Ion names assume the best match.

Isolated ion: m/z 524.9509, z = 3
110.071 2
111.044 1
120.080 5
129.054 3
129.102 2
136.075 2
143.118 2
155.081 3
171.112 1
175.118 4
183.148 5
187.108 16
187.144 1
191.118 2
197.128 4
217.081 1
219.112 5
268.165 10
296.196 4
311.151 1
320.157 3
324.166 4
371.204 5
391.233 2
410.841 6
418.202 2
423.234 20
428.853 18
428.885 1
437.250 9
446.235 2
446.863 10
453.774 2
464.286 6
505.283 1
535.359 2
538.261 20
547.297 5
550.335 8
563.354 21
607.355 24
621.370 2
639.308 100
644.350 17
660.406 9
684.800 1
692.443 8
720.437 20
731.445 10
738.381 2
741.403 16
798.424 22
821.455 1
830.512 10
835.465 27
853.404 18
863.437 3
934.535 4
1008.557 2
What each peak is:
175.118,y1
423.234,y3
538.261,y4
639.308,y5
320.157,y5^2
738.381,y6
853.404,y7
187.108,b2
324.166,b3
437.250,b4
550.335,b5
607.355,b6
720.437,b7
835.465,b8
934.535,b9
311.151,y5-H2O^2
418.202,y7-H2O^2
692.443,a7
143.118,int(LG-CO)
171.112,int(LG)
217.081,int(TD)
110.071,imm(H)
120.080,imm(F)
Match: VSHLLGIN[Deamidated]VTDFTR - 0.99
Molecular formula: C70H113N19O22 | Precursor error: +0.1 ppm | Share of listed intensity explained: 58% | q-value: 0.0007 | Source protein: Myosin-9 (MYH9, P35579) | Location: 374-387 | Measured neutral mass: 1571.831 Da

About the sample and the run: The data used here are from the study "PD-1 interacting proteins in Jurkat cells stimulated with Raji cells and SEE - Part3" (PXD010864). Species sampled: Homo sapiens. The sample: strain: Jurkat T cells with Raji B cells; material: cell lysate; extract: Strep-Tactin affinity purification of PD-1 complexes. Digestion: trypsin. Source instrument: Orbitrap Fusion Lumos. These are deconvoluted peaks, so an ion of higher charge, the precursor included, can appear at its 1+ m/z.